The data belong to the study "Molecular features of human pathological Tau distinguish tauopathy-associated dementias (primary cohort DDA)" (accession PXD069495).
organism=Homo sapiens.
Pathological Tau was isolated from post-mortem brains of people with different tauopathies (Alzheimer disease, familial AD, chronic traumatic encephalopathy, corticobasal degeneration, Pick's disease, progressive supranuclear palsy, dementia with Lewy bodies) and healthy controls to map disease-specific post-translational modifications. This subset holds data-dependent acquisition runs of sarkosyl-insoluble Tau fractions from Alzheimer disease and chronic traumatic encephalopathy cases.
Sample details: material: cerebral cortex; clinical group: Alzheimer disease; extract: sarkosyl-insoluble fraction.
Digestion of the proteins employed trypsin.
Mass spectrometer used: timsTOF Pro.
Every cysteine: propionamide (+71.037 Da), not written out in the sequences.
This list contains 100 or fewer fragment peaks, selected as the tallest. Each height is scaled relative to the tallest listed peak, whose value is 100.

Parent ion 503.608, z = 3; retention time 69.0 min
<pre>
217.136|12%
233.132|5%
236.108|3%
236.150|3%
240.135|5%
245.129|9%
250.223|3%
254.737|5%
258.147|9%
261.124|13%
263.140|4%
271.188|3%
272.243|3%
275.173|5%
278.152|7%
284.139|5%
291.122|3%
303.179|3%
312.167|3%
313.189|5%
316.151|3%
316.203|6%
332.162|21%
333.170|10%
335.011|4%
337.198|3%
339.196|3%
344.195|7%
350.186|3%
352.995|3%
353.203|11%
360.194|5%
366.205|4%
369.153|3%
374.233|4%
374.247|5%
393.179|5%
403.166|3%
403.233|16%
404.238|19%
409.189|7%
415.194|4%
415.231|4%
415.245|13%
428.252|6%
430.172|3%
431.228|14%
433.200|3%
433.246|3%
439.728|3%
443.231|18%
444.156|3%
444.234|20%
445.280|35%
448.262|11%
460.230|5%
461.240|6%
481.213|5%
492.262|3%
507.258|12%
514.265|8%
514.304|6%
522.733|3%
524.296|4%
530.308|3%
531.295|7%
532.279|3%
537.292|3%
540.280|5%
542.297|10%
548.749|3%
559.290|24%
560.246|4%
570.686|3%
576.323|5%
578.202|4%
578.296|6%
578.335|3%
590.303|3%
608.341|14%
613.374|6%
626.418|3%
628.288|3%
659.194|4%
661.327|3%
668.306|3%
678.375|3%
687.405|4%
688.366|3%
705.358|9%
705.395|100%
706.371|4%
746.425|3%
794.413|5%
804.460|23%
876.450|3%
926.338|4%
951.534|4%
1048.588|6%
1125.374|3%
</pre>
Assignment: YVPTPFVPYAVQK
How sure: 0.99
Other candidates: -
Chemical formula: C75H109N15O18; Theoretical neutral mass: 1507.8075 Da; Matched intensity: 48%; Cleavages seen: 10 of 12; From protein: Glucose 1,6-bisphosphate synthase (PGM2L1, Q6PCE3); Residues: 151-163; Observed mass: 1507.802 Da; Residues the ladder does not order: Y1-V2, Q12-K13
Ions assigned:
m/z 245.13: b(2)-H2O
m/z 258.15: y(2)-NH3
m/z 263.14: b(2)
m/z 275.17: y(2)
m/z 332.16: int PYA
m/z 353.20: y(6)²⁺
m/z 360.19: b(3)
m/z 374.23: y(3)
m/z 428.25: y(4)-NH3
m/z 431.23: int VPYA
m/z 433.25: a(4)
m/z 443.23: b(4)-H2O
m/z 445.28: y(4)
m/z 461.24: b(4)
m/z 507.26: int FVPY
m/z 540.28: b(5)-H2O
m/z 542.30: int PTPFV
m/z 559.29: int PYAVQ
m/z 608.34: y(5)
m/z 688.37: y(6)-NH3
m/z 705.36: b(6)
m/z 705.40: y(6)
m/z 804.46: y(7)
m/z 951.53: y(8)
m/z 1048.59: y(9)